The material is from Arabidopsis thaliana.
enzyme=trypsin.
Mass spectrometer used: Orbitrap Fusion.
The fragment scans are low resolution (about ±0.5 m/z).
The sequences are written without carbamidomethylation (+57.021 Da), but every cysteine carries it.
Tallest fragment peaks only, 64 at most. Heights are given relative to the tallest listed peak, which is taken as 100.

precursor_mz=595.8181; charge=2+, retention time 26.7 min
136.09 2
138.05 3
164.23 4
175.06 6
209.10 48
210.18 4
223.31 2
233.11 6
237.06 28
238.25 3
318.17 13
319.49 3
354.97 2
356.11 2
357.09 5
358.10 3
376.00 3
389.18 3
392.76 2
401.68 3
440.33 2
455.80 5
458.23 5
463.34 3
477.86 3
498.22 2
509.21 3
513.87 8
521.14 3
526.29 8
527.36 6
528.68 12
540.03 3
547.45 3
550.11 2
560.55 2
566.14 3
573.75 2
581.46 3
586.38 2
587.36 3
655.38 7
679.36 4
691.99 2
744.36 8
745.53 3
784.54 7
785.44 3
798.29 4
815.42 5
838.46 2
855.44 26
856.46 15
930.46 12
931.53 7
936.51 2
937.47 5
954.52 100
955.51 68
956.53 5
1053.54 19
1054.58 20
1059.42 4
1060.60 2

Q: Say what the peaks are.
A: 175.06: y(1), 526.29: y(4), 655.38: y(5), 855.44: y(7), 954.52: y(8), 1053.54: y(9), 237.06: b(2), 838.46: y(7)-17, 936.51: y(8)-18, 937.47: y(8)-17, 318.17: b(3)-18, 209.10: a(2), 856.46: y(7) 13C, 955.51: y(8) 13C

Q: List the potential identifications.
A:
1) HVVAEEHITR (confidence 99%)